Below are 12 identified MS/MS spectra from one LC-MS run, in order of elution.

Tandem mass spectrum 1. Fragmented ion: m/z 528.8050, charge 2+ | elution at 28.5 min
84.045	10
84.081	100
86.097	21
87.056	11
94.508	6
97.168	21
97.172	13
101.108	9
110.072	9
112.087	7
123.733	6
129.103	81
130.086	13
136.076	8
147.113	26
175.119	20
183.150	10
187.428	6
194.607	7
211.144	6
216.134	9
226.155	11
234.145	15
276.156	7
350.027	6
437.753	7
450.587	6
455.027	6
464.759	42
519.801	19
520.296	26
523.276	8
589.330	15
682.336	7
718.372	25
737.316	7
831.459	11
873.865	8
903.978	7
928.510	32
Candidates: {"KPLEGAVGASK": 0.99}
Chemical formula: C46H81N13O15 | Neutral mass: 1055.595 Da
Peak annotations:
  84.05 immonium E-H2O
  84.08 immonium K-NH3
  86.10 immonium L/I
  101.11 a1
  129.10 y1-H2O
  130.09 y1-NH3
  147.11 y1
  183.15 internal-PL-CO
  211.14 internal-PL
  216.13 y2-H2O
  226.16 b2
  234.15 y2
  464.76 y10(2+)
  519.80 parent-H2O(2+)
  520.30 parent-NH3(2+)
  589.33 y7
  718.37 y8
  831.46 y9
  928.51 y10

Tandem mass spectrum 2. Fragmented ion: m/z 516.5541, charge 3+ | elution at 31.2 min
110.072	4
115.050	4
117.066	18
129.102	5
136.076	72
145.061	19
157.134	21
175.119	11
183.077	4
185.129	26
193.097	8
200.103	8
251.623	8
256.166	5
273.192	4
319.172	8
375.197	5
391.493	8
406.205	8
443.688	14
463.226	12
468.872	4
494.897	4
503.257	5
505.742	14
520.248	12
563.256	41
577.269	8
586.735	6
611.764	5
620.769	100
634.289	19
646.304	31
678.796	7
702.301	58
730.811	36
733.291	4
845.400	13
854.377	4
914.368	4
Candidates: {"SGYDDRGYGGGGSGSR": 0.99}
Chemical formula: C61H90N22O26 | Neutral mass: 1546.640 Da
Peak annotations:
  115.05 internal-GG
  117.07 a2
  136.08 immonium Y
  145.06 b2
  175.12 y1
  251.62 y6-H2O(2+)
  319.17 y3
  406.21 y4
  463.23 y5
  505.74 y11(2+)
  520.25 y6
  563.26 y12(2+)
  577.27 y7
  611.76 y13-H2O(2+)
  620.77 y13(2+)
  634.29 y8
  702.30 y14(2+)
  730.81 y15(2+)
  733.29 b7-H2O
  854.38 y10
  914.37 b8

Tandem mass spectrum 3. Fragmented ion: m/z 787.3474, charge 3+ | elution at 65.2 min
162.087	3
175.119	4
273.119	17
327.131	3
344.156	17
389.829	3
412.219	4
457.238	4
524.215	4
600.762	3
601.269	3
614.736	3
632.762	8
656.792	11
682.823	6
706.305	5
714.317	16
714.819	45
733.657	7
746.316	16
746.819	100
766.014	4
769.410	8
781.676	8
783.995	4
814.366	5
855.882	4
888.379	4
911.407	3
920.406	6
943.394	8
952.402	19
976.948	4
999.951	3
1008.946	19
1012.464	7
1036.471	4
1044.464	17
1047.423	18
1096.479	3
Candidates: {"SGQAIEM(+15.99)SIDHKPEDDEEASR": 0.90}
Chemical formula: C94H150N28O41S | Neutral mass: 2359.020 Da
Peak annotations:
  175.12 y1
  273.12 b3
  327.13 b4-NH3
  344.16 b4
  457.24 b5
  524.22 y9(2+)
  656.79 y11(2+)
  706.31 y6
  766.01 parent-CH4SO(3+)
  781.68 parent-NH3(3+)
  814.37 y14(2+)
  920.41 y16-CH4SO(2+)
  943.39 y16-H2O(2+)
  952.40 y16(2+)
  976.95 y17-CH4SO(2+)
  1008.95 y17(2+)
  1012.46 y18-CH4SO(2+)
  1044.46 y18(2+)
  1047.42 y9

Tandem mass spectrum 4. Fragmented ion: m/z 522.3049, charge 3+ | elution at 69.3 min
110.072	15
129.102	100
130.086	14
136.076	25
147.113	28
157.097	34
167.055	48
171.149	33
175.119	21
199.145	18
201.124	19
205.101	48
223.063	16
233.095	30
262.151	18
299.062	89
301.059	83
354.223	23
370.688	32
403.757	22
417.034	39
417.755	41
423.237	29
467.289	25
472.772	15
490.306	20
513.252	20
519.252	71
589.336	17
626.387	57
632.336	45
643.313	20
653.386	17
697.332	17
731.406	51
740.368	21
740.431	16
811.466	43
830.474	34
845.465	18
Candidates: {"MKKPHIVVIGAESR": 0.99}
Chemical formula: C69H121N21O18S | Neutral mass: 1563.893 Da
Peak annotations:
  110.07 immonium H
  175.12 y1
  262.15 y2
  417.76 b7(2+)
  467.29 b8(2+)
  519.25 y5
  589.34 y11(2+)
  632.34 y6
  653.39 y12(2+)
  731.41 y7
  830.47 y8

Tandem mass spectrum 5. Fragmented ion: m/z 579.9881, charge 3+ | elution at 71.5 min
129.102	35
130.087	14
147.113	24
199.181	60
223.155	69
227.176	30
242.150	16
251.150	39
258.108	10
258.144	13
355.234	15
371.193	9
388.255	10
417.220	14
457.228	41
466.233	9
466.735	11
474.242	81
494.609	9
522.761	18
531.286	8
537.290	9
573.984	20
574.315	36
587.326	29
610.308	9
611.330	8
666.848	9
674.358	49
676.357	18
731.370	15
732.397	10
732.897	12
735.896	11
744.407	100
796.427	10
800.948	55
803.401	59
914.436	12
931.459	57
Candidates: {"HISVREEEKLELQK": 0.90}
Chemical formula: C75H128N22O25 | Neutral mass: 1736.942 Da
Peak annotations:
  129.10 y1-H2O
  130.09 y1-NH3
  147.11 y1
  223.16 a2
  242.15 internal-LQ
  251.15 b2
  258.14 y2-NH3
  371.19 internal-ELQ
  388.26 y3
  417.22 b7-H2O(2+)
  573.98 parent-H2O(3+)
  574.32 parent-NH3(3+)
  611.33 b10(2+)
  666.85 b11-H2O(2+)
  732.40 b12(2+)
  732.90 b12(2+)+i
  735.90 y12-NH3(2+)
  744.41 y12(2+)
  796.43 b13(2+)
  800.95 y13(2+)
Another precursor seems to contribute: ILQESLGGNAR/2 at m/z 579.32, with b2 227.18, b3 355.23, y5 474.24, y6 587.33, y7 674.36, y8 803.40, y9 931.46

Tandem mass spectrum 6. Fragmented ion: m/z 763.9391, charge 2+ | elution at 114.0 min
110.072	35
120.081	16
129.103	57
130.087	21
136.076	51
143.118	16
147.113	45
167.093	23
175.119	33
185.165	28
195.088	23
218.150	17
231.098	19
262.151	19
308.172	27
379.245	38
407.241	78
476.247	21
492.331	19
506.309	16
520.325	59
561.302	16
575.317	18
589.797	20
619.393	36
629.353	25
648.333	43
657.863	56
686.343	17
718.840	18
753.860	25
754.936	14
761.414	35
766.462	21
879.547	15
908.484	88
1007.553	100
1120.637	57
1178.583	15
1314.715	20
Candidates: {"IVGHLVFISSQQAK": 0.99}
Chemical formula: C70H115N19O19 | Neutral mass: 1525.864 Da
Peak annotations:
  110.07 immonium H
  120.08 immonium F
  129.10 y1-H2O
  130.09 y1-NH3
  147.11 y1
  167.09 internal-GH-CO
  185.17 a2
  195.09 internal-GH
  218.15 y2
  308.17 internal-GHL
  379.25 a4
  407.24 b4
  492.33 a5
  520.33 b5
  561.30 y5
  619.39 b6
  629.35 y11(2+)
  648.33 y6
  657.86 y12(2+)
  754.94 parent-H2O(2+)
  761.41 y7
  766.46 b7
  879.55 b8
  908.48 y8
  1007.55 y9
  1120.64 y10
  1314.72 y12

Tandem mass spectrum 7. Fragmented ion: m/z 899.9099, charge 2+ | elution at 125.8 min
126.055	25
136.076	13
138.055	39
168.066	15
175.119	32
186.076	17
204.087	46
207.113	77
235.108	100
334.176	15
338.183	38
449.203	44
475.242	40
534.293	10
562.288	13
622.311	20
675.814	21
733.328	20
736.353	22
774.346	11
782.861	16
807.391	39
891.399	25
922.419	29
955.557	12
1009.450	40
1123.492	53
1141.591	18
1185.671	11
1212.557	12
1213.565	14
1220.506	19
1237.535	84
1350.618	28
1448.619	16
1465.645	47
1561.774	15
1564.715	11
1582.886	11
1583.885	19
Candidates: {"SFVDLNNSDANFHYR": 0.99}
Chemical formula: C79H111N23O26 | Neutral mass: 1797.805 Da
Peak annotations:
  136.08 immonium Y
  175.12 y1
  207.11 a2
  235.11 b2
  334.18 b3
  338.18 y2
  449.20 b4
  475.24 y3
  534.29 a5
  562.29 b5
  622.31 y4
  675.81 y11(2+)
  733.33 y12(2+)
  736.35 y5
  774.35 y13-NH3(2+)
  782.86 y13(2+)
  807.39 y6
  891.40 parent-NH3(2+)
  922.42 y7
  1009.45 y8
  1123.49 y9
  1220.51 y10-NH3
  1237.54 y10
  1350.62 y11
  1448.62 y12-NH3
  1465.65 y12
  1564.72 y13

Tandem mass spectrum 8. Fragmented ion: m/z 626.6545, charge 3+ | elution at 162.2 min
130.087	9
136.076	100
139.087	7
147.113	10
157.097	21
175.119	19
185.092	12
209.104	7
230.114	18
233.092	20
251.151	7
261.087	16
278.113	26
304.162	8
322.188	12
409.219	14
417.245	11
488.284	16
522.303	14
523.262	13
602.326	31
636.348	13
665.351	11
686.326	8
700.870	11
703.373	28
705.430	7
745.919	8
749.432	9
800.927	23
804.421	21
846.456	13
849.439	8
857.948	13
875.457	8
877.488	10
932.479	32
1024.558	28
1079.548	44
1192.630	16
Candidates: {"YNSIAHIFGATTNALER": 0.99}
Chemical formula: C83H128N24O26 | Neutral mass: 1876.942 Da
Peak annotations:
  136.08 immonium Y
  175.12 y1
  209.10 internal-AH
  230.11 internal-GAT
  251.15 internal-HI
  261.09 b2-NH3
  278.11 b2
  304.16 y2
  322.19 internal-IAH
  409.22 internal-SIAH
  417.25 y3
  488.28 y4
  602.33 y5
  665.35 y12(2+)
  686.33 b6
  700.87 y13(2+)
  703.37 y6
  800.93 y15(2+)
  804.42 y7
  849.44 y16-NH3(2+)
  857.95 y16(2+)
  875.46 y8
  932.48 y9
  1079.55 y10
  1192.63 y11

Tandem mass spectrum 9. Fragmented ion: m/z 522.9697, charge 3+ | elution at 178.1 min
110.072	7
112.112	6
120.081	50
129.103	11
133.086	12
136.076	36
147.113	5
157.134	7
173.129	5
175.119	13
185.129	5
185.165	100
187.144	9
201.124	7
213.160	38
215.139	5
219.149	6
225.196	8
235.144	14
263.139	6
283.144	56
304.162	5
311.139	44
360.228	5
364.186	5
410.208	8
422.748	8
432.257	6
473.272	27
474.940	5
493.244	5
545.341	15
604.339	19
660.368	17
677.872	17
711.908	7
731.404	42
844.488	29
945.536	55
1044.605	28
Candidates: {"LVFYVTLADIKER": 0.99}
Chemical formula: C74H119N17O20 | Neutral mass: 1565.887 Da
Peak annotations:
  120.08 immonium F
  136.08 immonium Y
  157.13 internal-LA-CO
  173.13 internal-VT-CO
  175.12 y1
  185.13 internal-LA
  185.17 a2
  187.14 internal-TL-CO
  201.12 internal-VT
  213.16 b2
  215.14 internal-TL
  235.14 internal-YV-CO
  263.14 internal-YV
  283.14 internal-FY-CO
  304.16 y2
  311.14 internal-FY
  360.23 b3
  364.19 internal-YVT
  410.21 internal-VFY
  422.75 y7(2+)
  432.26 y3
  473.27 y8(2+)
  545.34 y4
  604.34 y10(2+)
  660.37 y5
  677.87 y11(2+)
  731.40 y6
  844.49 y7
  945.54 y8
  1044.61 y9

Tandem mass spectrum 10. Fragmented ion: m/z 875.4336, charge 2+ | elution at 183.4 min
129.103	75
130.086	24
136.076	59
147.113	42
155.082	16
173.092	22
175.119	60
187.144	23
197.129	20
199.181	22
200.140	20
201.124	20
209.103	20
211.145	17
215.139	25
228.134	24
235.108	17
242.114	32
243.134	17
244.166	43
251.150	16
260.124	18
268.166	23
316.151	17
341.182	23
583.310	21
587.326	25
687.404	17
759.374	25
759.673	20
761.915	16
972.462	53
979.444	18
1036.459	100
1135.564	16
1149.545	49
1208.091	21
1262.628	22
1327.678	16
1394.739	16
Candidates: {"TASVELLGAM(+15.99)AFC(+125.05)APK": 0.99}
Chemical formula: C77H124N18O24S2 | Neutral mass: 1748.853 Da
Peak annotations:
  129.10 y1-H2O
  130.09 y1-NH3
  147.11 y1
  155.08 b2-H2O
  173.09 b2
  242.11 b3-H2O
  244.17 y2
  260.12 b3
  316.15 internal-SVE
  341.18 b4-H2O
  583.31 b6-H2O
  972.46 y9-CH4SO
  979.44 y8
  1036.46 y9
  1149.55 y10
  1262.63 y11
  1327.68 y12-CH4SO

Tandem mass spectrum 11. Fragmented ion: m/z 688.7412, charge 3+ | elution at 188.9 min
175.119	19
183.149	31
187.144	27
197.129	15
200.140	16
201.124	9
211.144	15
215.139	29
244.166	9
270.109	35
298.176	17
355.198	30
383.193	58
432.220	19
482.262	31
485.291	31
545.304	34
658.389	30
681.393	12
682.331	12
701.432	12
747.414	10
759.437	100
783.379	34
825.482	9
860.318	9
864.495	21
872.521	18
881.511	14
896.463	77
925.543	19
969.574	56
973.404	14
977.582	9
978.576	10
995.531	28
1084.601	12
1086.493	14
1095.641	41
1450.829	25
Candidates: {"ITTVAKPVGLDPITLLQER": 0.99}
Chemical formula: C93H162N24O28 | Neutral mass: 2063.202 Da
Peak annotations:
  175.12 y1
  183.15 internal-PI-CO
  187.14 a2
  197.13 b2-H2O
  200.14 internal-AK
  201.12 internal-TV
  211.14 internal-PI
  215.14 b2
  298.18 b3-H2O
  383.19 internal-GLDP
  432.22 y3
  482.26 internal-PVGLD
  485.29 y8(2+)
  545.30 y4
  658.39 y5
  759.44 y6
  825.48 y15(2+)
  872.52 y7
  925.54 y17(2+)
  969.57 y8
  1084.60 y9
  1095.64 b11
  1450.83 y13

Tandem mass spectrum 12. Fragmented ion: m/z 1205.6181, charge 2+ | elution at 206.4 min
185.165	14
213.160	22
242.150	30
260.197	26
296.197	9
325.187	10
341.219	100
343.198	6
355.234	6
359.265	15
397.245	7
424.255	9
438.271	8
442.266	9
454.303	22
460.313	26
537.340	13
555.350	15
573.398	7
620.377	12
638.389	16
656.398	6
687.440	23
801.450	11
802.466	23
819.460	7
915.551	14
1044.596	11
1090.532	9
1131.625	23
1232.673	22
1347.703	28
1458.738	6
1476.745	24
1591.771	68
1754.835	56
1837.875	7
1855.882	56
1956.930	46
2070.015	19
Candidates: {"VLQLTTYDEDTSELDNLTVLK": 0.99}
Chemical formula: C105H172N24O40 | Neutral mass: 2409.222 Da
Peak annotations:
  185.17 a2
  213.16 b2
  242.15 internal-LQ
  260.20 y2
  325.19 internal-QLT-H2O
  341.22 b3
  343.20 internal-QLT
  355.23 internal-LQL
  359.27 y3
  454.30 b4
  460.31 y4
  537.34 b5-H2O
  555.35 b5
  573.40 y5
  638.39 b6-H2O
  656.40 b6
  687.44 y6
  801.45 b7-H2O
  802.47 y7
  819.46 b7
  915.55 y8
  1044.60 y9
  1090.53 y19-H2O(2+)
  1131.63 y10
  1232.67 y11
  1347.70 y12
  1458.74 y13-H2O
  1476.75 y13
  1591.77 y14
  1754.84 y15
  1837.88 y16-H2O
  1855.88 y16
  1956.93 y17
  2070.02 y18

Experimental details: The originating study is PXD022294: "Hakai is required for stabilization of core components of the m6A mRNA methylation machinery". Taxonomy: Drosophila melanogaster. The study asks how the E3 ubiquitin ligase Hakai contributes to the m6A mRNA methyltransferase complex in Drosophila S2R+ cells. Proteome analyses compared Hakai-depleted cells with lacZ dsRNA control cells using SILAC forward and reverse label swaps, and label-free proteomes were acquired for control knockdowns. Sample details: strain: S2R+; material: cells; genotype: control knockdown (lacZ dsRNA). Digestion was done with trypsin. Recorded with HCD fragmentation (instrument: Q Exactive Plus).